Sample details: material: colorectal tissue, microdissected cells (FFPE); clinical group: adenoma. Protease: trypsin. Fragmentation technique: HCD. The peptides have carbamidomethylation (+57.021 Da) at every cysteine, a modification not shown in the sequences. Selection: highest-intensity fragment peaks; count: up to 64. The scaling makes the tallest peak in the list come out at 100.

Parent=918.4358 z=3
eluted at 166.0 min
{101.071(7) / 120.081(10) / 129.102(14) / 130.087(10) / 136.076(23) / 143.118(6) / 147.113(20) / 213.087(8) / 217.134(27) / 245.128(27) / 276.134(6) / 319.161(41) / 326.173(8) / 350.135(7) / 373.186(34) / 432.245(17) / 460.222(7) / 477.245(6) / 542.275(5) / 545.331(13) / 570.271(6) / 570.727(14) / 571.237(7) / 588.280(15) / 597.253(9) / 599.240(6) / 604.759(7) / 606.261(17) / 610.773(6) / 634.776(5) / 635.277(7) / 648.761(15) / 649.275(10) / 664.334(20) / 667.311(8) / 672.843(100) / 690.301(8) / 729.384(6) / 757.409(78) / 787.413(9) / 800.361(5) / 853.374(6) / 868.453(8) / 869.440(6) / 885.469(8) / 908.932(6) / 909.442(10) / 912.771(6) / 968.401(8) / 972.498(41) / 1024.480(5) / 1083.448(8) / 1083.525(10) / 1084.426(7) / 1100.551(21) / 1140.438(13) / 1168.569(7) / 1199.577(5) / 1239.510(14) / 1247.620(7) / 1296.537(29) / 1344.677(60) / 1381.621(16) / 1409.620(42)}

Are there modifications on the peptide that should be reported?
None to report.

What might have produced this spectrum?
ICREMYDDGVGLPFQSQPDLIGDK
Match confidence: 99%

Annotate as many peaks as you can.
672.843 y12++
757.409 y7
1344.677 y12
1409.620 b12
319.161 y3
972.498 y9
373.186 int. PFQ
1296.537 b11
245.128 int. PF
217.134 int. PF-CO
136.076 immonium Y
1100.551 y10
664.334 y12-NH3++
147.113 y1
432.245 y4
1381.621 a12
588.280 int. PFQSQ
1239.510 b10
129.102 y1-H2O
570.727 b9++
1140.438 b9
545.331 y5
120.081 immonium F
130.087 y1-NH3
1083.525 y10-NH3
885.469 y8
690.301 b5
968.401 b7
213.087 int. PD
326.173 int. PDL
101.071 immonium Q
1247.620 y11
460.222 int. PFQS
912.771 parent-NH3+++
729.384 y13++
853.374 b6
276.134 int. FQ
542.275 y10-NH3++

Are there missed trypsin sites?
n = 1; after R3.

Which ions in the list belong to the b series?
b5, b6, b7, b9, b10, b11 and b12.

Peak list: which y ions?
y1, y3, y4, y5, y7, y8, y9, y10, y11, y12 and y13.

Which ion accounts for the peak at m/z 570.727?
The signal at m/z 570.727 corresponds to b9++, namely the first 9 residues (ICREMYDDG), charge 2+.